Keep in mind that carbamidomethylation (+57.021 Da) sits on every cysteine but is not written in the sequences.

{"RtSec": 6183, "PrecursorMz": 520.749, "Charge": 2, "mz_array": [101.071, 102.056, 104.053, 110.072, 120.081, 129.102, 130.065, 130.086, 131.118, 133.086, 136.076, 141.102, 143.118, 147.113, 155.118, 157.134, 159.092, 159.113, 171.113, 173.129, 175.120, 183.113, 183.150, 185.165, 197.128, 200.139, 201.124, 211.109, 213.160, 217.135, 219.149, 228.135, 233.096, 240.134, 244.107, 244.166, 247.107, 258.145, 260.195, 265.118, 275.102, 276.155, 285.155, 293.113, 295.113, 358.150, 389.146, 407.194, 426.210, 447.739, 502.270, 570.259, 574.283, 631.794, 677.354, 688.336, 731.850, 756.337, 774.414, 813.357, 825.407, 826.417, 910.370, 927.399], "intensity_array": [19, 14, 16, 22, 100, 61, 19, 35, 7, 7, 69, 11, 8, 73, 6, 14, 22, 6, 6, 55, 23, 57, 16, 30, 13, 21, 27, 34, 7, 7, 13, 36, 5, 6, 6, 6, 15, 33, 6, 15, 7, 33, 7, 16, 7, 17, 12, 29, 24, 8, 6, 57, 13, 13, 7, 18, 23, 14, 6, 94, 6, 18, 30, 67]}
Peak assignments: 147.11: y1 | 276.16: y2 | 407.19: y3 | 570.26: y4 | 756.34: y5 | 813.36: y6 | 927.40: y7 | 228.14: b2 | 285.16: b3 | 129.10: y1-H2O | 130.09: y1-NH3 | 258.15: y2-H2O | 910.37: y7-NH3 | 211.11: b2-NH3 | 200.14: a2 | 244.11: internal-GW | 295.11: internal-YM | 358.15: internal-NGW | 102.06: immonium E | 104.05: immonium M | 136.08: immonium Y | 159.09: immonium W
Best hit: LNGWYMEK
Confidence: 99%
PTMs: none
Calculated monoisotopic mass: 1039.4797 Da
Bond coverage: 7 of 7
Protein: Proteasome adapter and scaffold protein ECM29 (ECPAS, Q5VYK3)
Residues: 1443-1450
Species: Homo sapiens
Order not fixed by the main ion series: none

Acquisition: The biological material was derived from Homo sapiens. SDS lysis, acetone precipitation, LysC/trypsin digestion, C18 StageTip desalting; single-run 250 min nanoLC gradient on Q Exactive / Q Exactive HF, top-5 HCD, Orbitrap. Digestion of the proteins employed trypsin. Fragmentation mode: HCD.